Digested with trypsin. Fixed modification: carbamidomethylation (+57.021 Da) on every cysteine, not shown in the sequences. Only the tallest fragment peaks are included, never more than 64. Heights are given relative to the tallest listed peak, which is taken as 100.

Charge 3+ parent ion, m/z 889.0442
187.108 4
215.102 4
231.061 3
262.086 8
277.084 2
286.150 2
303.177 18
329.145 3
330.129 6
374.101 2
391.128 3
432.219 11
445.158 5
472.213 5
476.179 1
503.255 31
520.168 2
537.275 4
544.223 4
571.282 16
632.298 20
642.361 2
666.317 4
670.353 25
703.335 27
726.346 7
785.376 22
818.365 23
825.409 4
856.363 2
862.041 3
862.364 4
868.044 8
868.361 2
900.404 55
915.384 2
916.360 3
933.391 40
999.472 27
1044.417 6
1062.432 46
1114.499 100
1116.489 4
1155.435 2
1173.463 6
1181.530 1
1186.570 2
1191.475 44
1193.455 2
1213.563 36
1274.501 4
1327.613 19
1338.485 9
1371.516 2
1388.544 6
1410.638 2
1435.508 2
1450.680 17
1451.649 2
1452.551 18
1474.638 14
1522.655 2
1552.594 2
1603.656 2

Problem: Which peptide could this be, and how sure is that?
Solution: ARDEVVDDVDVNM(ox)EEDDAEAEQR, confident

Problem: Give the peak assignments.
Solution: 1114.499 b10 | 900.404 b8 | 1062.432 y9 | 1191.475 y10 | 933.391 y8 | 1213.563 b11 | 503.255 y4 | 999.472 b9 | 703.335 y6 | 670.353 b6 | 818.365 y7 | 785.376 b7 | 632.298 y5 | 1327.613 b12 | 303.177 y2 | 1452.551 y12 | 571.282 b5 | 1474.638 b13 | 432.219 y3 | 262.086 int. NM(ox) | 330.129 int. VDD | 1388.544 y12-CH4SO | 1044.417 y9-H2O | 1173.463 y10-H2O | 445.158 int. DDVD | 472.213 b4 | 215.102 int. VD | 187.108 int. VD-CO | 391.128 int. NM(ox)E | 916.360 y8-NH3 | 329.145 int. DVN | 231.061 int. DD | 1410.638 b13-CH4SO | 277.084 int. M(ox)E | 915.384 y8-H2O | 520.168 int. NM(ox)EE | 476.179 int. DVNM(ox)